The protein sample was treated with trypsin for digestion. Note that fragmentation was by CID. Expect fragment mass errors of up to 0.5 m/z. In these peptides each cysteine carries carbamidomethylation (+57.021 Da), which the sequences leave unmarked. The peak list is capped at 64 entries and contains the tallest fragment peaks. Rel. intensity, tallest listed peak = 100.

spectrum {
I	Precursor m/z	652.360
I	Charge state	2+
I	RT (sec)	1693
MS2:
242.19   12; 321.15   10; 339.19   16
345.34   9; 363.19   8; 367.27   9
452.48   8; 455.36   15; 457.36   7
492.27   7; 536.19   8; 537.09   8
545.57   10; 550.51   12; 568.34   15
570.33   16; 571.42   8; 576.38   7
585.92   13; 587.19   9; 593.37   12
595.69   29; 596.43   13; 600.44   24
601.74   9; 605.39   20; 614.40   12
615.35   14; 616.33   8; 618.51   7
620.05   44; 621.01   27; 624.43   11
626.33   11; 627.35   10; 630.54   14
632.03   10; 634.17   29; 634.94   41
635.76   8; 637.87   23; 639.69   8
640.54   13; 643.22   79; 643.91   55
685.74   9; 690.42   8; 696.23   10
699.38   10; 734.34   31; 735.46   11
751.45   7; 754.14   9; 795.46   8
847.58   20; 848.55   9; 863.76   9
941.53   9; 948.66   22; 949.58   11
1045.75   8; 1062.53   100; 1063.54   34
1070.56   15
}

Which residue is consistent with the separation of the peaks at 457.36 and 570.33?
It works out to 112.97, which fits leucine or isoleucine (L/I) (residue mass 113.08).

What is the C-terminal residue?
Lysine, symbol K.

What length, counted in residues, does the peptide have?
11 residues.

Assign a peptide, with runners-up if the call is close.
LKNTIEIEESK
Match probability: 99%

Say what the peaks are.
mz,ion
242.19,b2
339.19,b3-NH3
363.19,y3
457.36,b4
492.27,y4
570.33,b5
571.42,b5 isotope
605.39,y5
643.22,parent-H2O(2+)
699.38,b6
734.34,y6
735.46,y6 isotope
795.46,b7-NH3
847.58,y7
848.55,y7 isotope
941.53,b8
1062.53,y9
1063.54,y9 isotope
1070.56,b9

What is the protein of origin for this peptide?
Glycosyl transferase, group 1 family protein (NWMN_0906, A0A0H3K7W9), residues 96 to 106.

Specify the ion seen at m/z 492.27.
m/z 492.27 = y4; the last 4 residues (EESK), charge 1+.

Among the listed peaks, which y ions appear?
y3, y4, y5, y6, y7 and y9.